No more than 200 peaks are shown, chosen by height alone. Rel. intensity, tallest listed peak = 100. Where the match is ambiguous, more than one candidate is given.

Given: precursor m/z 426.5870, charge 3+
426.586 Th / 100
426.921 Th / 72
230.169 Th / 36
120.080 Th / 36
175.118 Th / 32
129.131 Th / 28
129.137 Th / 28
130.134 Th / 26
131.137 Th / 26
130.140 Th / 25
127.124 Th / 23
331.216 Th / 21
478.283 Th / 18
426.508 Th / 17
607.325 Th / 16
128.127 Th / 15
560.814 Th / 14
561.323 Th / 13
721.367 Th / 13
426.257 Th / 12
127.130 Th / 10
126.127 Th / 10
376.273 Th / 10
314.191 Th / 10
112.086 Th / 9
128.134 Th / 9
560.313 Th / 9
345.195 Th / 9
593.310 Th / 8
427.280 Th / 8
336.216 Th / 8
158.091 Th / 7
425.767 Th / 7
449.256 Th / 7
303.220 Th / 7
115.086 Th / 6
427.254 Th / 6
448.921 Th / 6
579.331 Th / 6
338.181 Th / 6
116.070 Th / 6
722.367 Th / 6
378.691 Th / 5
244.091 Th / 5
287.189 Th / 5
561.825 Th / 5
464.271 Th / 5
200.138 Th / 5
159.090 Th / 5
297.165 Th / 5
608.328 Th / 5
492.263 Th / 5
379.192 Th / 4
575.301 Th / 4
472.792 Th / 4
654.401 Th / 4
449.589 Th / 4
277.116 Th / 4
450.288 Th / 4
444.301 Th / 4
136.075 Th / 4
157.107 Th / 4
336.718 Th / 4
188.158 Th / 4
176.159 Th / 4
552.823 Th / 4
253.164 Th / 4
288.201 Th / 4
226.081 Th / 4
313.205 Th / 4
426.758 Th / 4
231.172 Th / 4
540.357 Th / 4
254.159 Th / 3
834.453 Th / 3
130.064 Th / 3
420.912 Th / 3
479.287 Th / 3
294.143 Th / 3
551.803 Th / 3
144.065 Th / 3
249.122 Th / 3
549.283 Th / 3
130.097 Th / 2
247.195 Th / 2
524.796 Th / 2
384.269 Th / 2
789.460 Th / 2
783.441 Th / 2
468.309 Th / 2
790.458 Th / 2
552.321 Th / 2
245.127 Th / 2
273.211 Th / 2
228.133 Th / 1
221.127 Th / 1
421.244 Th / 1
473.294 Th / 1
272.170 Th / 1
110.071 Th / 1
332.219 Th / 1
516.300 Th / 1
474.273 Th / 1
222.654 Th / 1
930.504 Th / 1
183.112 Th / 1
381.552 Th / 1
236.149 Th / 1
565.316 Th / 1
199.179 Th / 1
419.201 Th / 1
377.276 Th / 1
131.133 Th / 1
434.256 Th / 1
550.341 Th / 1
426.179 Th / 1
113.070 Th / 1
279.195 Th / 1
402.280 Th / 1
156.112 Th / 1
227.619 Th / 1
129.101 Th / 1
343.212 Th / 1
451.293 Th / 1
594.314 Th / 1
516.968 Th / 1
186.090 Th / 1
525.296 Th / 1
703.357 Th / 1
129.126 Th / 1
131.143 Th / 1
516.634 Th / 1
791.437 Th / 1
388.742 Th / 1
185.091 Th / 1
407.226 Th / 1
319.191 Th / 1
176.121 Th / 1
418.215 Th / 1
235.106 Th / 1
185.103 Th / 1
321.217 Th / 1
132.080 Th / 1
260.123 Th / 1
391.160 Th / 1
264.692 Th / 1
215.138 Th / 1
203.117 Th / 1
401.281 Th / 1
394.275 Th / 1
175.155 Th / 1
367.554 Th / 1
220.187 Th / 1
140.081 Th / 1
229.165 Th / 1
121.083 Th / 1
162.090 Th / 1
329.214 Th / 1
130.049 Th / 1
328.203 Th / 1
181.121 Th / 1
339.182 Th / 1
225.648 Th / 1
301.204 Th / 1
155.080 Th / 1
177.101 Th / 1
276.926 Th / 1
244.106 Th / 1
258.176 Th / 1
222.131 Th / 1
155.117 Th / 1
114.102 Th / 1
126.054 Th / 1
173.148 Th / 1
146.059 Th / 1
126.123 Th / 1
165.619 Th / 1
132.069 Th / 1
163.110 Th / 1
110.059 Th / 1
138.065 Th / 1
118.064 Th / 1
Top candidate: [TMT6plex]-TFENIIRR [0.99]
Mods: a TMT 6/10/11-plex tag on the N-terminus | Formula: C54[13C]4H97N16[15N]O15 | Calculated mass: 1276.7455 Da | Precursor error: -4.9 ppm | Intensity explained: 68% | Bonds covered: 6 of 7 | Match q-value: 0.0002 | Precursor neutral mass: 1276.739 Da | Residues whose order the peaks leave open: I6-R7
Assignments: 112.086 -> immonium R-NH3 | 120.080 -> immonium F | 121.083 -> immonium F M+1 | 126.123 -> tag reporter | 126.127 -> tag reporter | 127.124 -> tag reporter | 127.130 -> tag reporter | 128.127 -> tag reporter | 128.134 -> tag reporter | 129.126 -> tag reporter | 129.131 -> tag reporter | 129.137 -> tag reporter | 130.134 -> tag reporter | 130.140 -> tag reporter | 131.133 -> tag reporter | 131.137 -> tag reporter | 131.143 -> tag reporter | 157.107 -> y1-H2O | 158.091 -> y1-NH3 | 175.118 -> y1 | 176.121 -> y1 M+1 | 200.138 -> int. NI-CO | 222.654 -> y3 2+ | 226.081 -> int. EN-H2O | 228.133 -> int. NI | 230.169 -> tag ion | 231.172 -> tag ion M+1 | 244.091 -> int. EN | 249.122 -> int. FE-CO | 277.116 -> int. FE | 279.195 -> y4 2+ | 303.220 -> a1 | 313.205 -> y2-H2O | 314.191 -> y2-NH3 | 331.216 -> b1 | 332.219 -> b1 M+1 | 336.216 -> y5 2+ | 336.718 -> y5 2+ M+1 | 391.160 -> int. FEN | 420.912 -> parent-NH3 3+ | 421.244 -> parent-NH3 3+ M+1 | 426.586 -> parent 3+ | 426.921 -> parent 3+ M+1 | 427.254 -> parent 3+ M+2 | 444.301 -> y3 | 450.288 -> a2 | 451.293 -> a2 M+1 | 474.273 -> y7 2+ | 478.283 -> b2 | 479.287 -> b2 M+1 | 540.357 -> y4-NH3 | 552.321 -> b7 2+ | 579.331 -> a3 | 607.325 -> b3 | 608.328 -> b3 M+1 | 654.401 -> y5-NH3 | 703.357 -> b4-H2O | 721.367 -> b4 | 722.367 -> b4 M+1 | 783.441 -> y6-NH3 | 834.453 -> b5 | 930.504 -> b6-NH3

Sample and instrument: Species in the dataset: Mus musculus and Rattus norvegicus. The enzyme used for digestion was trypsin. Instrument: Q Exactive HF.